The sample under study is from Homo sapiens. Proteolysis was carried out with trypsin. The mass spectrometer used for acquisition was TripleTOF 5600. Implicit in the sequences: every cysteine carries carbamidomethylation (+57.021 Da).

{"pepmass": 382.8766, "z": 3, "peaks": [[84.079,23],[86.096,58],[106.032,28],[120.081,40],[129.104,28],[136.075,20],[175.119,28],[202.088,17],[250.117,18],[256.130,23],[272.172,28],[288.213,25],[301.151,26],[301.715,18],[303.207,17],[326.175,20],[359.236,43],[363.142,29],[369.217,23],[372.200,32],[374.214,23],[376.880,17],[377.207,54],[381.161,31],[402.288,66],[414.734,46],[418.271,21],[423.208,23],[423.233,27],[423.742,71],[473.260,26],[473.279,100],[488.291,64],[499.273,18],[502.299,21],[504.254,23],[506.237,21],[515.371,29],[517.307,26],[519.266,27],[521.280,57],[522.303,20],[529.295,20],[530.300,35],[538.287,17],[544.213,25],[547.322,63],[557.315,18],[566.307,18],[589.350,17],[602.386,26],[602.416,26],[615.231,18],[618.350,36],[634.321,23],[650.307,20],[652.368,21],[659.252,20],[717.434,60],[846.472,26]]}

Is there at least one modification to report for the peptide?
None to report.

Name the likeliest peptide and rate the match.
SNVEDSIVRK
Reliability: 99%
Runners-up: none close

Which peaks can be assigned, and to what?
86.096 (imm(L/I)) | 129.104 (y1-H2O) | 202.088 (b2) | 301.151 (b3) | 376.880 (prec-H2O^3) | 377.207 (prec-NH3^3) | 402.288 (y3) | 414.734 (y7-H2O^2) | 423.742 (y7^2) | 473.279 (y8^2) | 515.371 (y4) | 521.280 (y9-H2O^2) | 530.300 (y9^2) | 602.416 (y5) | 615.231 (b6-NH3) | 717.434 (y6) | 846.472 (y7)

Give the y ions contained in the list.
y3, y4, y5, y6, y7, y8 and y9.

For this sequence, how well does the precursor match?
Compared with the calculated m/z (382.8753), the error amounts to +3.4 ppm.

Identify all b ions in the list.
b2 and b3.